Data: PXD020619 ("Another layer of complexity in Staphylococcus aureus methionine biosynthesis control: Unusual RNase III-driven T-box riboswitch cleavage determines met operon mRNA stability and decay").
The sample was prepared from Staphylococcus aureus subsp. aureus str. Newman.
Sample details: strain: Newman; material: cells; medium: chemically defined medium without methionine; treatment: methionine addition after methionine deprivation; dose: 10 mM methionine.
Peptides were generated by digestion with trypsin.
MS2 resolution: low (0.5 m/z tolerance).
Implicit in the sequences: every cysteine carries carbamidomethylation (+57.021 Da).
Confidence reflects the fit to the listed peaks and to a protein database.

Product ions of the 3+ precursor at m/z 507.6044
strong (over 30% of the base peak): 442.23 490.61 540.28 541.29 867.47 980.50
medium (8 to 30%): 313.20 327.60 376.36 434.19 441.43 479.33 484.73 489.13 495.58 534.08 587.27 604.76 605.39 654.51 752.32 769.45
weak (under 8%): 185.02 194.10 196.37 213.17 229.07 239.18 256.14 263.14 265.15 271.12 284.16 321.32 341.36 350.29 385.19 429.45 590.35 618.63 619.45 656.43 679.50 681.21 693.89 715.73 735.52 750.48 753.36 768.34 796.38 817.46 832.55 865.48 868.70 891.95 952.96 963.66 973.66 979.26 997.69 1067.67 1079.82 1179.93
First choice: EVK[Label:13C(6)15N(2)]CDINLSGELK[Label:13C(6)15N(2)] (medium); or EVK[Label:13C(6)15N(2)]CDILNSGELK[Label:13C(6)15N(2)] (very low)
Two adjacent residues could be the other way round.
Neutral mass: 1519.791 Da
Labelled peaks (best match): 490.61 is b_8^2; 867.47 is b_7; 541.29 is y_5; 980.50 is b_8; 327.60 is y_6^2; 654.51 is y_6; 434.19 is b_7^2; 534.08 is b_9^2; 441.43 is y_8^2; 229.07 is b_2; 750.48 is y_7-H2O; 263.14 is b_4^2; 768.34 is y_7